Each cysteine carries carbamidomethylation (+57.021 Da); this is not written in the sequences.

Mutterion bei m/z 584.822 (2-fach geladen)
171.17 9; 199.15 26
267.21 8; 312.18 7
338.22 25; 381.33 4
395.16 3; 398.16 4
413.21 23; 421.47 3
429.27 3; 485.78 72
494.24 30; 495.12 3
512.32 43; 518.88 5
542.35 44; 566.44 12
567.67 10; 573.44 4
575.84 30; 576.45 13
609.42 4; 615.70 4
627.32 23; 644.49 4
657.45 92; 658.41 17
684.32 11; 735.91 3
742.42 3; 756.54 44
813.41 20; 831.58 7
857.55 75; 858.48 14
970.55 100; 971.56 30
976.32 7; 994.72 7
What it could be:
1) VVITVDGFYR (99%)
Mods: none
Molecular formula: C55H85N13O15
Theoretical neutral mass: 1167.6288 Da
Explained intensity: 90%
Measured neutral mass: 1167.629 Da
Residues the ladder does not order: none
Assigned peaks:
y8	970.55
y5	657.45
y7	857.55
y8^2	485.78
y6	756.54
y4	542.35
b5	512.32
y8 M+1	971.56
b5-H2O	494.24
parent-H2O^2	575.84
b2	199.15
y2	338.22
b6	627.32
b4	413.21
b8-H2O	813.41
y5 M+1	658.41
y7 M+1	858.48
b7	684.32
a2	171.17
b8	831.58
b3	312.18
b9	994.72
b6-H2O	609.42
y7^2	429.27
b4-H2O	395.16
b5-H2O M+1	495.12

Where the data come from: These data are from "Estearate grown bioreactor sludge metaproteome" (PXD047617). The sample: organism: bioreactor sludge metagenome; material: anaerobic bioreactor sludge; extract: SDS-PAGE gel fraction, trypsin digest; method: nanoLC-MS/MS, LTQ-Orbitrap. Protease for the digest: trypsin. MS2 fragmentation method: CID. Fragment tolerance: 0.5 m/z.